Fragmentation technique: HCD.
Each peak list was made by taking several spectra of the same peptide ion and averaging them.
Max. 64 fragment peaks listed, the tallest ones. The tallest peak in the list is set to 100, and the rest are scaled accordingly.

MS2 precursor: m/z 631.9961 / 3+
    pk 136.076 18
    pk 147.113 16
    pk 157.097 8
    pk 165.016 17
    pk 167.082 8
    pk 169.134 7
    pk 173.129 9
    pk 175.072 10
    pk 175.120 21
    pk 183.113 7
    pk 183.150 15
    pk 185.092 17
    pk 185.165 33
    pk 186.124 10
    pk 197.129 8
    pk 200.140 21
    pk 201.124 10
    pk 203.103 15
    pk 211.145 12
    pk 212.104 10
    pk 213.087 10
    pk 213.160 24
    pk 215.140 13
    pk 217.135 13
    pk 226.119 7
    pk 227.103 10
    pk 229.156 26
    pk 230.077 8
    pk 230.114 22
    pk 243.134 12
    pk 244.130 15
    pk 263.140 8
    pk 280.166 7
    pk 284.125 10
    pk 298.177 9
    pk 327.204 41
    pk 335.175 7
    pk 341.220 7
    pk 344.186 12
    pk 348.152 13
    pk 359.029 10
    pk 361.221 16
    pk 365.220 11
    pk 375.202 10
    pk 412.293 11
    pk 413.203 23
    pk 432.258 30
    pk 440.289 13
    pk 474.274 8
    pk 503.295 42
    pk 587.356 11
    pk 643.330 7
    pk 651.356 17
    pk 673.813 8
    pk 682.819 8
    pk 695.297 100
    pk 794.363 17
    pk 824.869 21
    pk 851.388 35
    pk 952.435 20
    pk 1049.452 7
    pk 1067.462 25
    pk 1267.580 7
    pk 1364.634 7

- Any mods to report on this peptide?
  Yes. What should be reported: dioxidation on C13.

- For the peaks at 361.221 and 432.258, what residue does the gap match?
  gap=71.037; residue=alanine (A); residue mass=71.037

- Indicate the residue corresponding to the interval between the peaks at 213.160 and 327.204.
  Observed difference: 114.044. Matching residue: asparagine (N). Residue mass: 114.043.

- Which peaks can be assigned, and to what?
  175.120 → y1
185.165 → a2
212.104 → internal-AAS-H2O
213.160 → b2
230.114 → internal-AAS
280.166 → internal-PSI-H2O
298.177 → internal-PSI
327.204 → b3
341.220 → internal-LNI
361.221 → y3
375.202 → internal-NIF
412.293 → a4
413.203 → internal-PSID
432.258 → y4
440.289 → b4
503.295 → y5
587.356 → b5

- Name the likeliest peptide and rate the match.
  {"VLNIFPSIDTGVC(diox)AASVR": 0.98}

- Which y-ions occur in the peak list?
  y1, y3, y4 and y5.

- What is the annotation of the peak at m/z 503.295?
  The annotation at m/z 503.295 is y5, which stands for the last 5 residues (AASVR), charge 1+.

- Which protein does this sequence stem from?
  Thiol peroxidase (tpx, P0A862), residues 49 to 66.